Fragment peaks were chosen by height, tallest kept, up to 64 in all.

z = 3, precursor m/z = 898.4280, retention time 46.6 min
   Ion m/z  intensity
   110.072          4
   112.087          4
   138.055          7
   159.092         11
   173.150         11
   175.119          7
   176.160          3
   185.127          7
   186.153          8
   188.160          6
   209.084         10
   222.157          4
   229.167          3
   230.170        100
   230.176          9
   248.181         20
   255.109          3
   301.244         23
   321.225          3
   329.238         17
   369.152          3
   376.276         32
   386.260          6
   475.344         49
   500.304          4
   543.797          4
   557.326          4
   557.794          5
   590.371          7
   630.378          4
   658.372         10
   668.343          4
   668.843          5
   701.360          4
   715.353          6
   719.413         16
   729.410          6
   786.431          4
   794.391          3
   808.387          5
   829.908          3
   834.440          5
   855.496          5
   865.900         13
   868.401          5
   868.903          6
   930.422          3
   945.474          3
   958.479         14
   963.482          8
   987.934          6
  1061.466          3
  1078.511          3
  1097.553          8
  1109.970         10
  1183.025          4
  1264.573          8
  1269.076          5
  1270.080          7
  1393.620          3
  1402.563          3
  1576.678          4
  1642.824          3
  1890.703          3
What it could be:
1. [TMT6plex]-VGGGGTAGGDRWEGEDEDEDVK[TMT6plex]	firm, 99%
PTMs: a TMT 6/10/11-plex tag on the N-terminus and a TMT 6/10/11-plex tag on K22
Molecular formula: C106[13C]8H175N29[15N]2O44
Theoretical neutral mass: 2692.2618 Da
Precursor error: +0.1 ppm
Matched intensity: 72%
Backbone bonds with an ion: 18 of 21
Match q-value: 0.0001
Source protein: Eukaryotic translation initiation factor 3 subunit J (EIF3J, O75822)
Location: 28-49
Order taken from the database: G9-D10, G14-E15
Marked peaks:
- y1 +K[TMT6plex], 376.276
- y2 +V, 475.344
- y3 +D, 590.371
- y4 +E, 719.413
- y5 +D, 834.440
- y6 +E, 963.482
- y7 +D, 1078.511
- y9 +GE, 1264.573
- y10 +E, 1393.620
- y12²⁺ +RW, 868.401
- y21²⁺, 1183.025
- b1 +[TMT6plex]-V, 329.238
- b2 +G, 386.260
- b4 +GG, 500.304
- b5 +G, 557.326
- b6 +T, 658.372
- b7 +A, 729.410
- b8 +G, 786.431
- b10 +GD, 958.479
- b11²⁺ +R, 557.794
- b13²⁺ +WE, 715.353
- b15²⁺ +GE, 808.387
- b16²⁺ +D, 865.900
- b17²⁺ +E, 930.422
- b18²⁺ +D, 987.934
- b20²⁺ +ED, 1109.970
- y6-H2O, 945.474
- b11-NH3, 1097.553
- a1, 301.244
- a6, 630.378
- immonium R-NH3, 112.087
- immonium W, 159.092
- tag ion, 230.170
- y12²⁺ isotope, 868.903

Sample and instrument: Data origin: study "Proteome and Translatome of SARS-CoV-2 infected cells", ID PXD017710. Sample origin: Homo sapiens. Recorded for this sample: run type: fraction series; material: cells; fraction: 1. The digestion used trypsin. Spectra were acquired by HCD fragmentation; the instrument was Q Exactive HF.